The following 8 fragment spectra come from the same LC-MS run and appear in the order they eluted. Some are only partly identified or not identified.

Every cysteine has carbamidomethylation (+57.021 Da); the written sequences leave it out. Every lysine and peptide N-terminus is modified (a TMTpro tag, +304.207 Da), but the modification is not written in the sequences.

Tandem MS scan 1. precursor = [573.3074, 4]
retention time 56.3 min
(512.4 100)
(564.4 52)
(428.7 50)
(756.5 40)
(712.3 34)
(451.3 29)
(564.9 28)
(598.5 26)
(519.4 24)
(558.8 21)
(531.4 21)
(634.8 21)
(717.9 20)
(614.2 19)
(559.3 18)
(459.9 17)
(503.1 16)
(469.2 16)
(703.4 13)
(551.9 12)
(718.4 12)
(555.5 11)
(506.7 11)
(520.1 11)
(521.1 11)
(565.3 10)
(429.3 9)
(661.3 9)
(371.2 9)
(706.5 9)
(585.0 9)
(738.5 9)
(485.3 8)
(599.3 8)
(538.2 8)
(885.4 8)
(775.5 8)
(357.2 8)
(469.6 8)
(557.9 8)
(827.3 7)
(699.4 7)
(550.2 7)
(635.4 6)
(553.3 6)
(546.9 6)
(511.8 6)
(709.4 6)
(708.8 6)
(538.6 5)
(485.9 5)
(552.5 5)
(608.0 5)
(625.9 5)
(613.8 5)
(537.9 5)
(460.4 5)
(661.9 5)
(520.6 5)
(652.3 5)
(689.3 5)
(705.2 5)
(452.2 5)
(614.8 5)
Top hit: none found
Measured neutral mass: 2289.200 Da

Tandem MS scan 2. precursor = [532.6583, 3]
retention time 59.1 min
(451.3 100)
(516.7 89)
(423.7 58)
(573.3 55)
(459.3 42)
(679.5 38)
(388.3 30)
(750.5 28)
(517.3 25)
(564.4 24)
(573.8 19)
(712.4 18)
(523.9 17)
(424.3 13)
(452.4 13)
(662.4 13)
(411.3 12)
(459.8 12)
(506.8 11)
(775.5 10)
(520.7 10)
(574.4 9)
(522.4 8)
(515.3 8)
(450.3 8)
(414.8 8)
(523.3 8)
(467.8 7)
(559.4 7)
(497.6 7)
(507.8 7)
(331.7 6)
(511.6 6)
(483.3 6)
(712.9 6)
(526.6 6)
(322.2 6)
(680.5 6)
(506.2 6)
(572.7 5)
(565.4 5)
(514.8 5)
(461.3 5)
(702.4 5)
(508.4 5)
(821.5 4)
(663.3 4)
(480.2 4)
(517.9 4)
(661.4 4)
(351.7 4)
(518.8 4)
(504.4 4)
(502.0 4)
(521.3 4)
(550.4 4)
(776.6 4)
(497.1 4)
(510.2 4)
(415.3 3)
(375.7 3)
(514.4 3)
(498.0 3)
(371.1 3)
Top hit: MEPLAISVK
Probability correct: 0.50
Measured neutral mass: 1594.953 Da
Peak labels:
451.3: y1
550.4: y2
750.5: y4
821.5: y5
411.3: y5²⁺
516.7: y7²⁺
662.4: b3
775.5: b4
388.3: b4²⁺
423.7: b5²⁺
523.9: b7²⁺
573.3: b8²⁺
414.8: b5-H2O²⁺
564.4: b8-H2O²⁺
452.4: y1 isotope
663.3: b3 isotope
776.6: b4 isotope

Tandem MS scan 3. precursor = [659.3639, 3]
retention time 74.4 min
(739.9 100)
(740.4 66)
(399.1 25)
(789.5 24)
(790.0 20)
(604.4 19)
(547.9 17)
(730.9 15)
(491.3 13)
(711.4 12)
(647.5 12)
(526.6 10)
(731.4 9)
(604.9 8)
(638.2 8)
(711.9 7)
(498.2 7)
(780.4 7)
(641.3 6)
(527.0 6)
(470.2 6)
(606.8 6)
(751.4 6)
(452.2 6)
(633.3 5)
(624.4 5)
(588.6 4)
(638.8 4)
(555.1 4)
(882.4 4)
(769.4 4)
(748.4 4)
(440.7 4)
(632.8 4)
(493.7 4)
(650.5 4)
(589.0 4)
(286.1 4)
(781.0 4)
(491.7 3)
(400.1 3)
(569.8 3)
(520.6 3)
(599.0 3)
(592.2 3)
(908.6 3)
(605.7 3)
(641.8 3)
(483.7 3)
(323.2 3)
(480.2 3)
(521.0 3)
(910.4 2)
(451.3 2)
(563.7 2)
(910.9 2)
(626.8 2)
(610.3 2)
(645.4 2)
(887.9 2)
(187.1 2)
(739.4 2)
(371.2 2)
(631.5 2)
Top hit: no confident match
Measured neutral mass: 1975.070 Da

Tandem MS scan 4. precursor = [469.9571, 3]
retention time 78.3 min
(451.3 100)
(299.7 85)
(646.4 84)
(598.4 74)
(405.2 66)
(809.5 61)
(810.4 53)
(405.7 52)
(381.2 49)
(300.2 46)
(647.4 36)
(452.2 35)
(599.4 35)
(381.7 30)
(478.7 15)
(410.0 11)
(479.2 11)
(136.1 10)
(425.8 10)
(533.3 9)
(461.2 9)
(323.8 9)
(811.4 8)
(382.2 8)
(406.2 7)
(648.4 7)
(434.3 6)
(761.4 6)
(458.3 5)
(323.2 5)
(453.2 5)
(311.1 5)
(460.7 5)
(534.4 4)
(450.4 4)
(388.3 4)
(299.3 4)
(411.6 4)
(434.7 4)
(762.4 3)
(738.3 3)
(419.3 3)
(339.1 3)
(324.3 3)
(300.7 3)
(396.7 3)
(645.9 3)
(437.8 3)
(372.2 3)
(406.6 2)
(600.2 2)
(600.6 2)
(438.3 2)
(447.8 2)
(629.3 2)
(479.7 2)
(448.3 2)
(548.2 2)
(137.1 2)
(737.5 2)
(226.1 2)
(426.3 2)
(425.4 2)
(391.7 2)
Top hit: RGGADPVK
Probability correct: 0.45
Measured neutral mass: 1406.849 Da
Peak labels:
451.3: y1
461.2: b1
646.4: b4
323.8: b4²⁺
761.4: b5
381.2: b5²⁺
479.2: b7²⁺
434.3: y1-NH3
533.3: y2-NH3
452.2: y1 isotope
534.4: y2-NH3 isotope

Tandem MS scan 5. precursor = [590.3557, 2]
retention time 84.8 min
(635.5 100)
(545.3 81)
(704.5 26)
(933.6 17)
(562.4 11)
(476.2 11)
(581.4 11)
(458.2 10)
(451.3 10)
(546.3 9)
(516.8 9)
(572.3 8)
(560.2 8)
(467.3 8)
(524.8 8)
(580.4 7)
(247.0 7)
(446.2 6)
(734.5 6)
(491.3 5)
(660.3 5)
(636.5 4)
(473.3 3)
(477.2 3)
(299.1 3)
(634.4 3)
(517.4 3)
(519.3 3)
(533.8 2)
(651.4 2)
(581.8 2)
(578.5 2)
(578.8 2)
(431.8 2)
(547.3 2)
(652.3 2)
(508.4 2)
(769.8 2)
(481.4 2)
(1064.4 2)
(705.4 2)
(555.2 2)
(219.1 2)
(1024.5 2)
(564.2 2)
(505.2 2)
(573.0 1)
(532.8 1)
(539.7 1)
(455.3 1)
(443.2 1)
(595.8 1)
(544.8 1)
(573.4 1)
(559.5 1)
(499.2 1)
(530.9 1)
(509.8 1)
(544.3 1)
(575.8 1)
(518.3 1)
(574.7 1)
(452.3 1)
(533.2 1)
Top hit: no confident match
Measured neutral mass: 1178.697 Da

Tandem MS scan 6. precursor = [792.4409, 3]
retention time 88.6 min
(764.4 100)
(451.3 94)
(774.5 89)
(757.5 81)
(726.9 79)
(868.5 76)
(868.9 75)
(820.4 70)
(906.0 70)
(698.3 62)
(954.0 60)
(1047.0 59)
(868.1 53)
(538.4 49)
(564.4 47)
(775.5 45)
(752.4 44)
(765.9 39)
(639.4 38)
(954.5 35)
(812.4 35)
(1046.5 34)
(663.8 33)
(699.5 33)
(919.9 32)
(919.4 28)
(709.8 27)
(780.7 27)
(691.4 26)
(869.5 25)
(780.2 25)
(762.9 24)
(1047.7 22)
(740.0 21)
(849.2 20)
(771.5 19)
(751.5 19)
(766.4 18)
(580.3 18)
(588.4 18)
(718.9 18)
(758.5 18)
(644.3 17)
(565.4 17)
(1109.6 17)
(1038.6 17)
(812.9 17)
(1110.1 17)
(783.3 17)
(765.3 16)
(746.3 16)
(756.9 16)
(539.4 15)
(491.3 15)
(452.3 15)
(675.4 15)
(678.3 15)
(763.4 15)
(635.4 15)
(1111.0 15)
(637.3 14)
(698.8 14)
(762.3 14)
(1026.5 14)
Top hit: no reliable match
Measured neutral mass: 2374.301 Da

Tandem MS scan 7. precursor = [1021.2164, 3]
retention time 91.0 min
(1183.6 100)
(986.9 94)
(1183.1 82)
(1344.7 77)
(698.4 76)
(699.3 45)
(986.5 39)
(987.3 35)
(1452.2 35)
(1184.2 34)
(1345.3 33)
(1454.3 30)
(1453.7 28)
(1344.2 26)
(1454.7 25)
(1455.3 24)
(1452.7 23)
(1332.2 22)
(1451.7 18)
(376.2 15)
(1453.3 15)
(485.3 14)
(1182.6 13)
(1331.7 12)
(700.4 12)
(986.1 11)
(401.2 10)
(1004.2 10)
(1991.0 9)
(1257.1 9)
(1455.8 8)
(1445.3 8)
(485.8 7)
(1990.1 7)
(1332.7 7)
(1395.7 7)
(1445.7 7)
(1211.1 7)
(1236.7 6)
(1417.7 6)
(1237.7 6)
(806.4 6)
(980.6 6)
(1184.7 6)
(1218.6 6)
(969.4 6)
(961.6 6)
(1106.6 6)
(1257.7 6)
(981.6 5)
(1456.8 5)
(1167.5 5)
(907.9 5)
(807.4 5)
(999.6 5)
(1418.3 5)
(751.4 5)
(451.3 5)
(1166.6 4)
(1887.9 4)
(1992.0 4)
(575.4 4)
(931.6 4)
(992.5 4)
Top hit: APGISVLQWAGAPVQVVDRDPAEPER
Probability correct: 0.70
Measured neutral mass: 3060.627 Da
Peak labels:
401.2: y3
698.4: y6
969.4: y8
485.3: y8²⁺
1183.6: y10
1344.2: y25²⁺
376.2: b1
1183.1: b20²⁺
1331.7: b23²⁺
980.6: b17-H2O²⁺
699.3: y6 isotope

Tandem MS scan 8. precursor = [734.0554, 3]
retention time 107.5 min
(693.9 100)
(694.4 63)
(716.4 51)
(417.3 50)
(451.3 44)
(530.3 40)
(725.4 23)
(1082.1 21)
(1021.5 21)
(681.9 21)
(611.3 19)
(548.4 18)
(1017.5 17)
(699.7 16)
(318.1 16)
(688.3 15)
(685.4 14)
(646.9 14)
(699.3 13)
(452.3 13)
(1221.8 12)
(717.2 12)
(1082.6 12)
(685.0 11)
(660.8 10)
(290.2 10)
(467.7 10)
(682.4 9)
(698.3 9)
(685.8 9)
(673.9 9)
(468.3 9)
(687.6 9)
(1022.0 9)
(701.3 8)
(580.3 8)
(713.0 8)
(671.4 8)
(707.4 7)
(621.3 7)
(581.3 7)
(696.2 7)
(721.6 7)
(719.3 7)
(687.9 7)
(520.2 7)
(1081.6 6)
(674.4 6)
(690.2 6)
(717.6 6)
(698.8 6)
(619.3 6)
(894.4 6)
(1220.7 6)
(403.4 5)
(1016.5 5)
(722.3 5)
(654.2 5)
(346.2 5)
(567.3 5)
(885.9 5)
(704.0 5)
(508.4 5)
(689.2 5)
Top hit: unidentified
Measured neutral mass: 2199.144 Da

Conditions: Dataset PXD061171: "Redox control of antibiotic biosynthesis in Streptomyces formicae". This sample is of Streptomyces formicae origin. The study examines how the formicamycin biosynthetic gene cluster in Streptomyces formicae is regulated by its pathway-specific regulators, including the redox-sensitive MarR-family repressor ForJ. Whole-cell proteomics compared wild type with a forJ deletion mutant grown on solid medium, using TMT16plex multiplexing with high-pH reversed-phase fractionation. Sample conditions: material: whole-cell biomass; medium: SFM agar; time: 5 days growth. Proteins were digested with trypsin. The fragmentation method was CID, and the measurements were made on Orbitrap Eclipse. Fragment masses are of low resolution, good to about 0.5 m/z.